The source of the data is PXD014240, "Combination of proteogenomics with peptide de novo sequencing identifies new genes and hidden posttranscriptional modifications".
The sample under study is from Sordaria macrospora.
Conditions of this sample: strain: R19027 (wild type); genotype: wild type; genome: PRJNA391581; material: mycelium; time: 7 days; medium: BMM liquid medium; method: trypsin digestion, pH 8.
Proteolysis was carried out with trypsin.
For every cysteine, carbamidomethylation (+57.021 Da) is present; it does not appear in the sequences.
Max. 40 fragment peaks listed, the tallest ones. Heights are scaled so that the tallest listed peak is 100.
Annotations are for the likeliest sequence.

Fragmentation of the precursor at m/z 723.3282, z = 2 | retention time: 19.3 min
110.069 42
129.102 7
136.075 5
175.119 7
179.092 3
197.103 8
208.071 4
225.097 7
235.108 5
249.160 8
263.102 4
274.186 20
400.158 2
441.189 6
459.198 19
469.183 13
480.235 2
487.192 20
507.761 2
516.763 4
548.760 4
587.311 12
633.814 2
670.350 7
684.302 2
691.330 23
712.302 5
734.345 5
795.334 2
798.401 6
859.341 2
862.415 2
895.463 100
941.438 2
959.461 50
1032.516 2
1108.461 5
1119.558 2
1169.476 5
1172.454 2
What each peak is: immonium H at 110.07, y1 at 175.12, internal SH-28 at 197.10, internal SH at 225.10, a2 at 235.11, b2 at 263.10, y2 at 274.19, a4 at 459.20, b4-18 at 469.18, y8^2 at 480.24, b4 at 487.19, y9-64^2 at 516.76, y9^2 at 548.76, y5 at 587.31, y6-64 at 670.35, p-64^2 at 691.33, b6 at 712.30, y6 at 734.35, b7 at 859.34, y7 at 862.42, y8-64 at 895.46, y8-18 at 941.44, y8 at 959.46, y9-64 at 1032.52, b10-64 at 1108.46, y10-64 at 1119.56, b10 at 1172.45
Matches:
  DFSHPQM(+15.99)PSEVR (prob. 0.99)
Formula: C61H92N18O21S | Monoisotopic mass: 1444.6405 Da | Precursor mass error: +0.9 ppm | Explained intensity: 88% | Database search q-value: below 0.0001 | Species: Sordaria macrospora | Residues whose order the peaks leave open: D1-F2, P8-E10